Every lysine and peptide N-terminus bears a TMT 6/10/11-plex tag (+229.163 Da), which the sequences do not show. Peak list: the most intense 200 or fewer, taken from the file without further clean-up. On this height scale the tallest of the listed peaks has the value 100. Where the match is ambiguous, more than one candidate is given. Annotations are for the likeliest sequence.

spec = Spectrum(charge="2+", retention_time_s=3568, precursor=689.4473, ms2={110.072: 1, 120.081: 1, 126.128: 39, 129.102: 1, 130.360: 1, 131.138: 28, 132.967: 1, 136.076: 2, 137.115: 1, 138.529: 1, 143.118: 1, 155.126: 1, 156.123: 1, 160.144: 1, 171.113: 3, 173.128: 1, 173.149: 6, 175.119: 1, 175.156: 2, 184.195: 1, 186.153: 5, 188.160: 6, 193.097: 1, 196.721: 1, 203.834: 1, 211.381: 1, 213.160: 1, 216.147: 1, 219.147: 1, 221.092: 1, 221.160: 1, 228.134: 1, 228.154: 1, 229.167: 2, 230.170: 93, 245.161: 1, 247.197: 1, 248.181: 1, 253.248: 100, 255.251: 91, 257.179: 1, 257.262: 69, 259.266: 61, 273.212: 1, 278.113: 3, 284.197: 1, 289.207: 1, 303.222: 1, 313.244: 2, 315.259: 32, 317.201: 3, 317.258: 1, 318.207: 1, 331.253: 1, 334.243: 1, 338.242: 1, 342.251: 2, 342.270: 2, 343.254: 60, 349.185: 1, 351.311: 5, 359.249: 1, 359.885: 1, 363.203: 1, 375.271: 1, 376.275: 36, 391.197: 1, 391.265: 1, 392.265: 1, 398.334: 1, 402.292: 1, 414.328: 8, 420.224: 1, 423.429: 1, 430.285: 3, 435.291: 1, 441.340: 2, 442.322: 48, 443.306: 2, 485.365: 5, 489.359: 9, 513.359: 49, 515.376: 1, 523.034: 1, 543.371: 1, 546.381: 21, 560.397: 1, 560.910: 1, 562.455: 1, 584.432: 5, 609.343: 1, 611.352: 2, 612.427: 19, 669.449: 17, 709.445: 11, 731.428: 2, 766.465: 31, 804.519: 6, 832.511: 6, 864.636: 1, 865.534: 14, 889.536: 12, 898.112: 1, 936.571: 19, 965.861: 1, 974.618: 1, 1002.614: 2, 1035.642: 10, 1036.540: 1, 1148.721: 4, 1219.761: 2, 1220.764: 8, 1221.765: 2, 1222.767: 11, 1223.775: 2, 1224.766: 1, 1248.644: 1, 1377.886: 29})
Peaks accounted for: 376.275 y1 | 489.359 y2 | 546.381 y3 | 709.445 y4 | 766.465 y5 | 865.534 y6 | 936.571 y7 | 1035.642 y8 | 343.254 b1 | 442.322 b2 | 513.359 b3 | 612.427 b4 | 669.449 b5 | 832.511 b6 | 889.536 b7 | 1002.614 b8 | 359.249 y1-NH3 | 315.259 a1 | 414.328 a2 | 485.365 a3 | 584.432 a4 | 804.519 a6 | 974.618 a8 | 1377.886 precursor | 143.118 VA-CO internal | 171.113 VA internal | 193.097 GY-CO internal | 221.092 GY internal | 228.134 AVG internal | 278.113 GYG internal | 391.197 AVGY internal | 136.076 imm(Y) | 230.170 cleaved tag | 126.128 reporter ion | 131.138 reporter ion
Interpretation: LVAVGYGIK
Confidence: very high, 99%
Next best: none
Molecular formula: C60[13C]8H114N12[15N]2O15
Calculated mass: 1376.8797 Da
Share of listed intensity explained: 58%
Bonds covered: 8 of 8
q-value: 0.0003
Organism: Pisum sativum
Observed mass: 1376.880 Da
Residues whose order the peaks leave open: none

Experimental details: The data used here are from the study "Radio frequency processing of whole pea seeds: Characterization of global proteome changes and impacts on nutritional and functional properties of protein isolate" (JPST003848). Taxonomy: Lathyrus oleraceus subsp. oleraceus. Conditions of this sample: material: seed protein isolate. Cleavage enzyme: trypsin. The spectra were recorded on Q Exactive.